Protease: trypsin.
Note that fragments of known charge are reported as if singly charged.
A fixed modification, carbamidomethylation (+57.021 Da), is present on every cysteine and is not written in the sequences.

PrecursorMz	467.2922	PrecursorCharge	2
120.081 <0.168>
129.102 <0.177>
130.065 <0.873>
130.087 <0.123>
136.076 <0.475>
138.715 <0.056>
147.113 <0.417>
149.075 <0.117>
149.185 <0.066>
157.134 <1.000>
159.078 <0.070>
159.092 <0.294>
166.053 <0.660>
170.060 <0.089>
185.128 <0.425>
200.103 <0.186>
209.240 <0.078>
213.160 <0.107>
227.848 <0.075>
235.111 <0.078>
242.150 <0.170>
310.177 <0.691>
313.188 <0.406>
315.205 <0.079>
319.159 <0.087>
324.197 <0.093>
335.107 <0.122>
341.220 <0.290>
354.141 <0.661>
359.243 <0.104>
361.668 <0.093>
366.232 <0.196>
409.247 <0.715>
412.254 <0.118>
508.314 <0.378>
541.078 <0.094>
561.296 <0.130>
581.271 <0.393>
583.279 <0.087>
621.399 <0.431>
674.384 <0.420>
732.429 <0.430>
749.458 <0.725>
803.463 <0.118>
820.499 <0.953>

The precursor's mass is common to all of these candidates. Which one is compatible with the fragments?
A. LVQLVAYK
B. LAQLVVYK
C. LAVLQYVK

Answer B: LAQLVVYK.

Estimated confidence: 0.99
Labelled peaks:
147.11,y1
310.18,y2
409.25,y3
508.31,y4
621.40,y5
749.46,y6
820.50,y7
185.13,b2
313.19,b3
129.10,y1-H2O
130.09,y1-NH3
732.43,y6-NH3
803.46,y7-NH3
157.13,a2
200.10,int AQ
213.16,int LV
242.15,int QL
341.22,int QLV
412.25,int AQLV
136.08,imm Y